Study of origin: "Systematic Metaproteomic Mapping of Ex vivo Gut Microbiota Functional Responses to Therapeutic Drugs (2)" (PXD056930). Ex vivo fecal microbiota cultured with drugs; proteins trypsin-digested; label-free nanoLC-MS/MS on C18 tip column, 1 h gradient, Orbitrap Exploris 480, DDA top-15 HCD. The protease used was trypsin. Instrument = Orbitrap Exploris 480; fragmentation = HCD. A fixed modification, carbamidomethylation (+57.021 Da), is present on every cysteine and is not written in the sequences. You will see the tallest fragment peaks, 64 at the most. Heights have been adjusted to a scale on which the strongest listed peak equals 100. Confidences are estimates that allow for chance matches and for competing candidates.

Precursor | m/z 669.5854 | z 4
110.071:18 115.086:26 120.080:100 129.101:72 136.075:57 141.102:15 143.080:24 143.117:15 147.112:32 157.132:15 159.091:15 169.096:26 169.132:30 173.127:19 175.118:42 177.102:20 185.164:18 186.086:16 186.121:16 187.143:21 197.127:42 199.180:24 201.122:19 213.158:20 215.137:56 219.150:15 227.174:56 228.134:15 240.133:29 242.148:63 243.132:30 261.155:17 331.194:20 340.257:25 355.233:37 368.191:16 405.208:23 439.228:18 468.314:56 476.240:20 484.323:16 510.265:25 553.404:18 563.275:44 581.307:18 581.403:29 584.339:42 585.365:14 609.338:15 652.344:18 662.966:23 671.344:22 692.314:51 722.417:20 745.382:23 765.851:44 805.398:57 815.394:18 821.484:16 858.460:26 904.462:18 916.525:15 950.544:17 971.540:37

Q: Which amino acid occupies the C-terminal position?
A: K, that is, lysine.

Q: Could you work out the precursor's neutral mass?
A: It comes to 2674.312 Da, via (m/z − 1.00728) × 4.

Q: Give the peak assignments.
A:
ion	m/z
y_1	147.112
y_2	261.155
y_4	405.208
y_5	476.240
y_6	563.275
y_7	692.314
y_8	805.398
y_9	904.462
b_2	143.080
b_3	240.133
b_6	439.228
b_7	510.265
b_8	581.307
b_9	652.344
y_1-H2O	129.101
a_2	115.086
int. PAAGA	368.191
immonium F	120.080

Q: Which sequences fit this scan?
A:
  AAPAAGAAAAAEEKTEFDVVLESAGSNK (confidence 0.99)

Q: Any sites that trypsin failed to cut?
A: The sequence shows 1: after K14.

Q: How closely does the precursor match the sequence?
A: Calculated m/z 669.5844 implies an error of +1.5 ppm.

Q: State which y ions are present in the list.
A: y1, y2, y4, y5, y6, y7, y8 and y9.

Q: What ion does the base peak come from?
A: mz=120.080; ion=immonium F; description=the immonium ion of phenylalanine